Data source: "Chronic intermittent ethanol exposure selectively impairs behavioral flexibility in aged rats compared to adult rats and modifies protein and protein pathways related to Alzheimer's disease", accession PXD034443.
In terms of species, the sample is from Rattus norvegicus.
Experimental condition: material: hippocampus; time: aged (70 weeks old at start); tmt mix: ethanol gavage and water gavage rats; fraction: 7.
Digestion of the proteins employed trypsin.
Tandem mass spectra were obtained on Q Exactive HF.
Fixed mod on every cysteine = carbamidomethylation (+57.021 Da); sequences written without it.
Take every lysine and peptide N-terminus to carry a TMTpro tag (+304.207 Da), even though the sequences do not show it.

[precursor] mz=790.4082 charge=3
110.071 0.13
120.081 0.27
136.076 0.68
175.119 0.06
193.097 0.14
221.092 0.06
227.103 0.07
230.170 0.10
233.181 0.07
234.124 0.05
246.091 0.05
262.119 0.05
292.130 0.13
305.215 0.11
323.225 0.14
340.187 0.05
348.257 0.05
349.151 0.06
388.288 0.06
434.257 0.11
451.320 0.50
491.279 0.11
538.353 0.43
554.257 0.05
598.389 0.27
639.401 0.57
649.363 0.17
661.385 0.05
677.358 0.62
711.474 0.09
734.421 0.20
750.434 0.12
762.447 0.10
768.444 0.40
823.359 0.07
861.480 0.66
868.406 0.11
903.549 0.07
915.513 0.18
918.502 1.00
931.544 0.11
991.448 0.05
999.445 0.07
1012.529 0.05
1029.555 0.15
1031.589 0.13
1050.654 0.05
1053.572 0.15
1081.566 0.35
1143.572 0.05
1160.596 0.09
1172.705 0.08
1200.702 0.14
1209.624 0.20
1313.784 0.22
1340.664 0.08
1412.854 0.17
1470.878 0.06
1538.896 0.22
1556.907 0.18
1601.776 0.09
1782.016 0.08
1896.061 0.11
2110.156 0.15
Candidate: EGWLAGYQMNFETSK
Estimated confidence: 99%
Also possible: none found
Chemical formula: C95[13C]14H163N21[15N]4O31S; Calculated monoisotopic mass: 2368.2019 Da; Mass error: +0.4 ppm; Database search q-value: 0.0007; From protein: Non-selective voltage-gated ion channel VDAC1 (Vdac1, Q9Z2L0); Cleavage: one end was not made by the enzyme; Residues the ladder does not order: L4-A5
Annotated peaks:
110.071 0.13 [unknown]
120.081 0.27 [Imm-F]
136.076 0.68 [Imm-Y]
175.119 0.06 [unknown]
193.097 0.14 [int GY-CO]
221.092 0.06 [int GY]
227.103 0.07 [unknown]
230.170 0.10 [unknown]
233.181 0.07 [unknown]
234.124 0.05 [int NF-CO]
246.091 0.05 [int MN]
262.119 0.05 [int NF]
292.130 0.13 [int YQ]
305.215 0.11 [whole tag]
323.225 0.14 [unknown]
340.187 0.05 [unknown]
348.257 0.05 [unknown]
349.151 0.06 [int GYQ]
388.288 0.06 [unknown]
434.257 0.11 [b1]
451.320 0.50 [y1]
491.279 0.11 [b2]
538.353 0.43 [y2]
554.257 0.05 [unknown]
598.389 0.27 [unknown]
639.401 0.57 [y3]
649.363 0.17 [a3]
661.385 0.05 [unknown]
677.358 0.62 [b3]
711.474 0.09 [unknown]
734.421 0.20 [unknown]
750.434 0.12 [y4-H2O]
762.447 0.10 [unknown]
768.444 0.40 [y4]
823.359 0.07 [unknown]
861.480 0.66 [b5]
868.406 0.11 [unknown]
903.549 0.07 [unknown]
915.513 0.18 [y5]
918.502 1.00 [b6]
931.544 0.11 [unknown]
991.448 0.05 [unknown]
999.445 0.07 [unknown]
1012.529 0.05 [y6-NH3]
1029.555 0.15 [y6]
1031.589 0.13 [unknown]
1050.654 0.05 [unknown]
1053.572 0.15 [a7]
1081.566 0.35 [b7]
1143.572 0.05 [y7-NH3]
1160.596 0.09 [y7]
1172.705 0.08 [unknown]
1200.702 0.14 [unknown]
1209.624 0.20 [b8]
1313.784 0.22 [unknown]
1340.664 0.08 [b9]
1412.854 0.17 [unknown]
1470.878 0.06 [unknown]
1538.896 0.22 [unknown]
1556.907 0.18 [unknown]
1601.776 0.09 [b11]
1782.016 0.08 [unknown]
1896.061 0.11 [unknown]
2110.156 0.15 [unknown]